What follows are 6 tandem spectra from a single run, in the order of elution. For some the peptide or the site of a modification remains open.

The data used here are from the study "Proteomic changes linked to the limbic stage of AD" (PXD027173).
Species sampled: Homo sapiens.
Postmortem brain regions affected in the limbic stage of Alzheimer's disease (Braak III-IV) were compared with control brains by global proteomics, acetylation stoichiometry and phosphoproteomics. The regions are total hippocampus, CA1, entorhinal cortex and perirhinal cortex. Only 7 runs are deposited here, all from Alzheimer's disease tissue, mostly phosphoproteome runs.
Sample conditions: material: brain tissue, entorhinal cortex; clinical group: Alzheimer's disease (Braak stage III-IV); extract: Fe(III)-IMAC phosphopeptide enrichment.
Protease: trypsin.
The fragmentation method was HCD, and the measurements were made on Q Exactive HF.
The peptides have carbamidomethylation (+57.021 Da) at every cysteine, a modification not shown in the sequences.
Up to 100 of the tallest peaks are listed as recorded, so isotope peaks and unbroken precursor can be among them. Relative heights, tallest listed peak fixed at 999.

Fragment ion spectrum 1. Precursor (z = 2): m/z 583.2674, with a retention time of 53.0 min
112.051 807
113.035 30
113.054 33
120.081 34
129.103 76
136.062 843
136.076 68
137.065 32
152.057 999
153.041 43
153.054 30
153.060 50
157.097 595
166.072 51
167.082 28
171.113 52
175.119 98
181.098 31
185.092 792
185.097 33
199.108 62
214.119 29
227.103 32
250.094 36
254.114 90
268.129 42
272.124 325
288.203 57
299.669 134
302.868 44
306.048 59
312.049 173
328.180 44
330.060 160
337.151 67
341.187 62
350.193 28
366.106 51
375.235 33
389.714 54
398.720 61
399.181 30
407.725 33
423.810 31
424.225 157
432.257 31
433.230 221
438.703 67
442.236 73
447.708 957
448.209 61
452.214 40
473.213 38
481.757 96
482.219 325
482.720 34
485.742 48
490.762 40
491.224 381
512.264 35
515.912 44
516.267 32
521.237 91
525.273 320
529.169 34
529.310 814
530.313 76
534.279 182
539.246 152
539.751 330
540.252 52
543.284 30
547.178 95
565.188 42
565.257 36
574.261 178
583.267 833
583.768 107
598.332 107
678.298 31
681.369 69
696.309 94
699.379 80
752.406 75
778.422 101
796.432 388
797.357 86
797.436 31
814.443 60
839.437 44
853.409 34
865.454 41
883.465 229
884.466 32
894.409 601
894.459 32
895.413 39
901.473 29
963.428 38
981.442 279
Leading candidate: SPSPTS(ph)PGSLR, probability 99%
Precursor mass error: +2.3 ppm
Bond coverage: 10 of 10
Species: Homo sapiens
Precursor neutral mass: 1164.520 Da
Termini: one end was not made by the enzyme
Peaks accounted for:
ion	m/z
a2	157.10
b2-H2O	167.08
PT-CO internal	171.11
y1	175.12
PT-H2O internal	181.10
b2	185.09
PT internal	199.11
b3-H2O	254.11
b3	272.12
y2	288.20
y6-H3PO4²⁺	299.67
y7-H3PO4²⁺	350.19
PTS(ph) internal	366.11
y3	375.24
y8-H3PO4²⁺	398.72
y7²⁺	399.18
y4	432.26
y8-H2O²⁺	438.70
y9-H3PO4²⁺	442.24
y8²⁺	447.71
y8²⁺ iso1	448.21
b5-H2O	452.21
y9-H2O²⁺	482.22
y9-H2O²⁺ iso1	482.72
y10-H3PO4²⁺	490.76
y9²⁺	491.22
y5	529.31
y5 iso1	530.31
precursor-H3PO4²⁺	534.28
b6-H3PO4	539.25
y10²⁺	539.75
y10²⁺ iso1	540.25
precursor-H2O²⁺	574.26
precursor²⁺	583.27
precursor²⁺ iso1	583.77
y6-H3PO4	598.33
y6-H2O	678.30
y6	696.31
y7-H3PO4	699.38
y8-H3PO4	796.43
y7	797.36
y8-H3PO4 iso1	797.44
y9-H3PO4	883.47
y9-H3PO4 iso1	884.47
y8	894.41
y8 iso1	895.41
y9-H2O	963.43
y9	981.44

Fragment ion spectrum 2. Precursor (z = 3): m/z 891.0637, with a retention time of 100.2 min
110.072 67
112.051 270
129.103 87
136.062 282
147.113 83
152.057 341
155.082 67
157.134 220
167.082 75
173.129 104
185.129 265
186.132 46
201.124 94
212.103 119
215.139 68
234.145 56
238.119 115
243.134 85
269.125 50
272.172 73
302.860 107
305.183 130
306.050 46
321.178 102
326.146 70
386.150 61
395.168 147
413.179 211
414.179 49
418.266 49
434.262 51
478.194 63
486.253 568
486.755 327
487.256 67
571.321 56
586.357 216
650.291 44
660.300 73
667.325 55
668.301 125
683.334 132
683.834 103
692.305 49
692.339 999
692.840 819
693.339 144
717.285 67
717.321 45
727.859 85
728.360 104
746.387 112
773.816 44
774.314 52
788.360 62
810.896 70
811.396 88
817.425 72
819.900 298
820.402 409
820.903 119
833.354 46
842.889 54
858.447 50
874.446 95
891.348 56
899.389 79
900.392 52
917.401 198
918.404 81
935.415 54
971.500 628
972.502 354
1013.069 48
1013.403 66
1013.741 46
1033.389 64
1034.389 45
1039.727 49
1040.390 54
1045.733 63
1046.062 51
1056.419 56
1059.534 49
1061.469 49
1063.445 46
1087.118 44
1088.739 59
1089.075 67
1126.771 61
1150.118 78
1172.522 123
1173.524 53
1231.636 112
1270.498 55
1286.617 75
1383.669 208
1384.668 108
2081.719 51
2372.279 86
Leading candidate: SISSS(ph)SFGAEPSAPGGGGSPGACPALGTK, probability 25%; alternatively SISS(ph)SSFGAEPSAPGGGGSPGACPALGTK, probability 25%; alternatively SIS(ph)SSSFGAEPSAPGGGGSPGACPALGTK, probability 25%; alternatively SISSSS(ph)FGAEPSAPGGGGSPGACPALGTK, probability 20%
Species: Homo sapiens
Precursor neutral mass: 2670.169 Da
Peaks accounted for (best match):
ion	m/z
y1-H2O	129.10
y1	147.11
PG internal	155.08
AL-CO internal	157.13
a2	173.13
AL internal	185.13
AL internal iso1	186.13
b2	201.12
PGG internal	212.10
PGGG internal	269.13
y3	305.18
PGGGG internal	326.15
PGAC internal	386.15
PGGGGS internal	413.18
PGGGGS internal iso1	414.18
y4	418.27
y10²⁺	486.25
y10²⁺ iso1	486.76
y10²⁺ iso2	487.26
y6	586.36
y16-H2O²⁺	683.33
y16-H2O²⁺ iso1	683.83
y16²⁺	692.34
y16²⁺ iso1	692.84
y16²⁺ iso2	693.34
y17²⁺	727.86
y17²⁺ iso1	728.36
y7	746.39
y19-H2O²⁺	810.90
y19-H2O²⁺ iso1	811.40
y8	817.43
y19²⁺	819.90
y19²⁺ iso1	820.40
y19²⁺ iso2	820.90
y9	874.45
b10-H3PO4	935.42
y10	971.50
y10 iso1	972.50
b10	1033.39
b10 iso1	1034.39
b13-H2O	1270.50
y15	1286.62
y16	1383.67
y16 iso1	1384.67

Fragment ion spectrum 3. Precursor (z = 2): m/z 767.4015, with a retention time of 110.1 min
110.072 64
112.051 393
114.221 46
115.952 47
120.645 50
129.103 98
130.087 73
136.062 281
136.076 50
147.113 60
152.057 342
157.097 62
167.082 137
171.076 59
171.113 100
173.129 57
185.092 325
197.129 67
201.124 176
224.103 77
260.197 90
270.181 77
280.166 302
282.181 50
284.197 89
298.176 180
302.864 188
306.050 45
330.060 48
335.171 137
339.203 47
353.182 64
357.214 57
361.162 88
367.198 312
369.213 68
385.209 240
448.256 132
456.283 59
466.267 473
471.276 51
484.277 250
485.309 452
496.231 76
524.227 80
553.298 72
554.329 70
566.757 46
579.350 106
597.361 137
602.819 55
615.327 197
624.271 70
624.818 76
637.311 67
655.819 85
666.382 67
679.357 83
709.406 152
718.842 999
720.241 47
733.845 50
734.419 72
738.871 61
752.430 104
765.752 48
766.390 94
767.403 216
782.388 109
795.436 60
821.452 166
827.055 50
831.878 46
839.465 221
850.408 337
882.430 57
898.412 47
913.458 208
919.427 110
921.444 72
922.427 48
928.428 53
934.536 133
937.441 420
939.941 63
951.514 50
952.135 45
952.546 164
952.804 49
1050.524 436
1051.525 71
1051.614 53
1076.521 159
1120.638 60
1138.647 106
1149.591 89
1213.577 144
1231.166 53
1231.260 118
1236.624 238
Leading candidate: PSISVISPTS(ph)PGALK, probability 95%; alternatively PSISVISPT(ph)SPGALK, probability 5%
Precursor mass error: +2.2 ppm
Bond coverage: 9 of 14
Species: Homo sapiens
Precursor neutral mass: 1532.788 Da
Peaks accounted for (best match):
ion	m/z
y1-H2O	129.10
y1-NH3	130.09
y1	147.11
a2	157.10
b2-H2O	167.08
SI-CO internal	173.13
b2	185.09
SI internal	201.12
y2	260.20
a3	270.18
b3-H2O	280.17
b3	298.18
PGAL internal	339.20
a4	357.21
b4-H2O	367.20
b4	385.21
a5	456.28
b5-H2O	466.27
b5	484.28
y5	485.31
y6-H3PO4	554.33
b6-H2O	579.35
b6	597.36
b7-H2O	666.38
y8-H3PO4	752.43
precursor²⁺	767.40
y9-H3PO4	839.47
y8	850.41
y9-H2O	919.43
y9	937.44
b10-H3PO4	951.51
y10-H3PO4	952.55
y10	1050.52
y10 iso1	1051.53
y11-H3PO4	1051.61
y12-H3PO4	1138.65
y11	1149.59
y12	1236.62

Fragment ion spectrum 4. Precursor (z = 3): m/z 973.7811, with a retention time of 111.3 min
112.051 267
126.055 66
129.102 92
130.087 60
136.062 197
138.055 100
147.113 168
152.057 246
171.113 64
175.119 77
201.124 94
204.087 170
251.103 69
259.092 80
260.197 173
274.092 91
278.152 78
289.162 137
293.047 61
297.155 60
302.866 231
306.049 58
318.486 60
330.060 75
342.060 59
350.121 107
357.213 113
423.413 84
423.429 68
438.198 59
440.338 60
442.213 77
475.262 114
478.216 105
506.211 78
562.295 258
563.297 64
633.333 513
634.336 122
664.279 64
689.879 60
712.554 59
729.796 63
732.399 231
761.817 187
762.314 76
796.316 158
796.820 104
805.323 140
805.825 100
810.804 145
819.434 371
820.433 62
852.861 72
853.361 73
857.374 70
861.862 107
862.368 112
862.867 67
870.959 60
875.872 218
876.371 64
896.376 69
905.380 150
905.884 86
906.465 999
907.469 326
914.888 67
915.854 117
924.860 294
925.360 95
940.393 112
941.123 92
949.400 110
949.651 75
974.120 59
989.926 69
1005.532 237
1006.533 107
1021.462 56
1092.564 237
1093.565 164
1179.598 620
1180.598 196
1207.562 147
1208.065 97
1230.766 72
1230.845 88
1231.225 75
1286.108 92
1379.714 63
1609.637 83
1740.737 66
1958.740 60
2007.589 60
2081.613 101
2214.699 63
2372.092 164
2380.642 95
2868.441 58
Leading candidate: MAM(ox)GVSALTHS(ph)PSSSSISSVSSVASSVGGR, probability 60%; alternatively M(ox)AMGVSALTHS(ph)PSSSSISSVSSVASSVGGR, probability 25%
Species: Homo sapiens
Precursor neutral mass: 2918.321 Da
Peaks accounted for (best match):
ion	m/z
VA internal	171.11
y1	175.12
SI internal	201.12
y3	289.16
b3	350.12
b5-CH4SO	442.21
y5	475.26
a5	478.22
b5	506.21
y6	562.30
y6 iso1	563.30
y7	633.33
y7 iso1	634.34
b7	664.28
y8	732.40
b16-H2O²⁺	805.32
b16-H2O²⁺ iso1	805.83
y9	819.43
y9 iso1	820.43
b17-H2O²⁺	861.86
b17-H2O²⁺ iso1	862.37
b17-H2O²⁺ iso2	862.87
b18-H2O²⁺	905.38
b18-H2O²⁺ iso1	905.88
y10	906.47
y10 iso1	907.47
precursor-H3PO4³⁺	941.12
y11	1005.53
y11 iso1	1006.53
y21²⁺	1021.46
y12	1092.56
y12 iso1	1093.57
y13	1179.60
y13 iso1	1180.60
y25²⁺	1207.56
y25²⁺ iso1	1208.07
y15	1379.71
b16-H2O	1609.64
b17	1740.74

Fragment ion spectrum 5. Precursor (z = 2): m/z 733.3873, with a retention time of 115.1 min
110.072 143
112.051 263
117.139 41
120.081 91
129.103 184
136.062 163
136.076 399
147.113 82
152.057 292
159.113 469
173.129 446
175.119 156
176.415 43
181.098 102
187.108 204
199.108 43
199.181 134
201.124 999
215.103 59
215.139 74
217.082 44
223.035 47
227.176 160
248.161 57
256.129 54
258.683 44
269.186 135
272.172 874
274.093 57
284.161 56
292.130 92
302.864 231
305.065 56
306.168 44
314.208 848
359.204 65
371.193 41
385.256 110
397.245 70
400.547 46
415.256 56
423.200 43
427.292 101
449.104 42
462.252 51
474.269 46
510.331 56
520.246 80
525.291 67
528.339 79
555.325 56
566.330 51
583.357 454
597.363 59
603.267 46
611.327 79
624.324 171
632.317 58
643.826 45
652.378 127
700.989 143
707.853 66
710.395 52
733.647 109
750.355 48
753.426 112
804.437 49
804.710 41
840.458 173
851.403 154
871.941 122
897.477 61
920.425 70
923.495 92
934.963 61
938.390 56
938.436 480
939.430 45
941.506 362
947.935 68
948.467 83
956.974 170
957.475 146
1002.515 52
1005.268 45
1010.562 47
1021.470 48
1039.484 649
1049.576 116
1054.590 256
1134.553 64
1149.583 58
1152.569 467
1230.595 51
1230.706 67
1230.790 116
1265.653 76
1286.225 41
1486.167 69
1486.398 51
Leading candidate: SLILTSTS(ph)PTLPR, probability 99%
Precursor mass error: +0.8 ppm
Bond coverage: 10 of 12
Species: Homo sapiens
Precursor neutral mass: 1464.760 Da
Peaks accounted for:
ion	m/z
a2	173.13
y1	175.12
PT-H2O internal	181.10
PT internal	199.11
LI-CO internal	199.18
b2	201.12
LT internal	215.14
LI internal	227.18
y2	272.17
b3	314.21
y3	385.26
ILTS internal	415.26
b4	427.29
b5-H2O	510.33
y9²⁺	520.25
b5	528.34
y5-NH3	566.33
y5	583.36
b6-H2O	597.36
y11-H2O²⁺	624.32
y6-H3PO4	652.38
y6	750.36
y7-H3PO4	753.43
y8-H3PO4	840.46
y7	851.40
y8-H2O	920.43
y8	938.44
y9-H3PO4	941.51
y9-H2O	1021.47
y9	1039.48
y10-H3PO4	1054.59
y10-H2O	1134.55
y10	1152.57
y11	1265.65

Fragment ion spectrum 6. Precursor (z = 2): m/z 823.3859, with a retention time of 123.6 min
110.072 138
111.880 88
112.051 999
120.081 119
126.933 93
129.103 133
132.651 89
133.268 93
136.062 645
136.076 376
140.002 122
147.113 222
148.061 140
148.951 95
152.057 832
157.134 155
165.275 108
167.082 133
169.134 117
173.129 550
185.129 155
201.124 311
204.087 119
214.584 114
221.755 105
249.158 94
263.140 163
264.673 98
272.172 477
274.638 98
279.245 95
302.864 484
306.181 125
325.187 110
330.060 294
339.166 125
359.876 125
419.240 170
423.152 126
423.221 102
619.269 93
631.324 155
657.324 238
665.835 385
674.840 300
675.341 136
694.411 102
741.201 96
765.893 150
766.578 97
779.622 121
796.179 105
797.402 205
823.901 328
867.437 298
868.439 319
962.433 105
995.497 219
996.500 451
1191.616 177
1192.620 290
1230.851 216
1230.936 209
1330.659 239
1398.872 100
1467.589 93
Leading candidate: SLSS(ph)PVQADVYFPR, probability 50%; alternatively SLS(ph)SPVQADVYFPR, probability 15%; alternatively something else, probability 35%
Precursor neutral mass: 1644.757 Da
Peaks accounted for (best match):
ion	m/z
immonium F	120.08
immonium Y	136.08
a2	173.13
b2	201.12
y2	272.17
y3	419.24
y7	867.44
y7 iso1	868.44
y8	995.50
y10	1191.62